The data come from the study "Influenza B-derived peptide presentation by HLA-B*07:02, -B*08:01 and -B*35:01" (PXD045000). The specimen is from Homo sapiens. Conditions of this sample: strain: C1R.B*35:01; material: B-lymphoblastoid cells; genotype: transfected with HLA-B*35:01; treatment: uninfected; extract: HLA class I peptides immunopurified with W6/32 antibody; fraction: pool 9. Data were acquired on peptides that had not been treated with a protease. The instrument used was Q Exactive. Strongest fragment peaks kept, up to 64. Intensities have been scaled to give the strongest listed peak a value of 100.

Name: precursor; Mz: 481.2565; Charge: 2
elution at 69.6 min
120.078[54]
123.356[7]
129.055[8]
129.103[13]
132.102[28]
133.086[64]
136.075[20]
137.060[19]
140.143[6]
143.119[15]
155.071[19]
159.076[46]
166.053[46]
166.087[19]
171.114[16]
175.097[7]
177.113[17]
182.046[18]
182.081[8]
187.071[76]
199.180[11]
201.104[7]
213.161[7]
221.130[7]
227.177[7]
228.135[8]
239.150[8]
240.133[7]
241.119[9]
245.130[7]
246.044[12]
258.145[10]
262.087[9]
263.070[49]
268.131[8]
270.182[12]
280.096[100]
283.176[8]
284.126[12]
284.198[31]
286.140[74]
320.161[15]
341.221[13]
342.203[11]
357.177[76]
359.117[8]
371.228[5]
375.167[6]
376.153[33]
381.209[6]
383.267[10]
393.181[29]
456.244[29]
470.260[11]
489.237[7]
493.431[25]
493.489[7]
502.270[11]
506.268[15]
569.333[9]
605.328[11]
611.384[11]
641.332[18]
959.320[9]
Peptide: DAVAVLLNM(ox)
How sure: secure
PTMs: oxidation on M9
Elemental formula: C41H72N10O14S
Calculated monoisotopic mass: 960.4950 Da
Mass error: +3.6 ppm
Share of listed intensity explained: 59%
Cleavages seen: 7 of 8
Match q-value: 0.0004
Protein: Lanosterol synthase (LSS, P48449)
Location: 485-493
Stretches of unproven order: D1-A2
Assigned peaks: 280.096 is y2 | 187.071 is b2 | 357.177 is b4 | 286.140 is b3 | 263.070 is y2-NH3 | 159.076 is a2 | 166.053 is y1 | 376.153 is y3-NH3 | 284.198 is AVL internal | 456.244 is b5 | 393.181 is y3 | 171.114 is AV internal | 506.268 is y4 | 143.119 is AV-CO internal | 341.221 is LLN internal | 270.182 is VAV internal | 199.180 is LL-CO internal | 605.328 is y5 | 258.145 is a3 | 383.267 is VAVL internal | 262.087 is y2-H2O | 569.333 is b6 | 268.131 is b3-H2O | 228.135 is LN internal | 213.161 is VL internal | 489.237 is y4-NH3 | 227.177 is LL internal | 375.167 is y3-H2O